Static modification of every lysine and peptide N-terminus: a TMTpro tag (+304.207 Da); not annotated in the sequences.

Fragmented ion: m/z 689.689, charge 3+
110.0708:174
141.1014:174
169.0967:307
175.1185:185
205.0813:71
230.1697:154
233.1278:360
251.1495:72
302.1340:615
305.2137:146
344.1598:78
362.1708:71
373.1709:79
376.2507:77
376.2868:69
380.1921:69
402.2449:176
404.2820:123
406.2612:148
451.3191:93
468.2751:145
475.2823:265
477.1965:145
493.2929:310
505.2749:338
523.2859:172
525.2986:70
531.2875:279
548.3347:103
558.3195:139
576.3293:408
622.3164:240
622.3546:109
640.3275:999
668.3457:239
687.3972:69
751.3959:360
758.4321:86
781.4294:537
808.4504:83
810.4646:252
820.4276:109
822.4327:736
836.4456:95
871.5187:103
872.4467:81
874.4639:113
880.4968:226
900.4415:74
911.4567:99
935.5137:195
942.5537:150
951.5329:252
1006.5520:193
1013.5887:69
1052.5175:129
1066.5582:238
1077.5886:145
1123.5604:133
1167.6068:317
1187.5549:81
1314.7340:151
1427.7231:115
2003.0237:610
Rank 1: TSM[Oxidation]PYTDAVIHEVQR (0.99)
Mods: oxidation on M3
Elemental formula: C83[13C]7H144N22[15N]2O29S
Calculated monoisotopic mass: 2066.0427 Da
Bond coverage: 12 of 14
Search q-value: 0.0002
Organism: Mus musculus
Order not shown by the fragments: P4-Y5, V13-Q14
Fragment assignments:
- H immonium, 110.0708
- y1+, 175.1185
- tag ion, 305.2137
- int. PYT-H2O, 344.1598
- int. PYT, 362.1708
- int. IHE, 380.1921
- y3+, 402.2449
- b1+, 406.2612
- b2-H2O+, 475.2823
- int. PYTD, 477.1965
- b2+, 493.2929
- y4+, 531.2875
- b3-CH4SO+, 576.3293
- b3-H2O+, 622.3164
- b3+, 640.3275
- y5+, 668.3457
- y6+, 781.4294
- b5-CH4SO+, 836.4456
- a5+, 872.4467
- y7+, 880.4968
- b5+, 900.4415
- y8+, 951.5329
- b7-CH4SO+, 1052.5175
- y9+, 1066.5582
- b8-CH4SO+, 1123.5604
- y10+, 1167.6068
- b8+, 1187.5549
- y12+, 1427.7231

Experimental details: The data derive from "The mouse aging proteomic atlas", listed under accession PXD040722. The sample derives from Mus musculus. The sample: strain: C57BL/6J; genotype: wild type; mixed in run: ages 6, 15, 24 and 30 months. Digest: trypsin. Instrument = Orbitrap Fusion Lumos.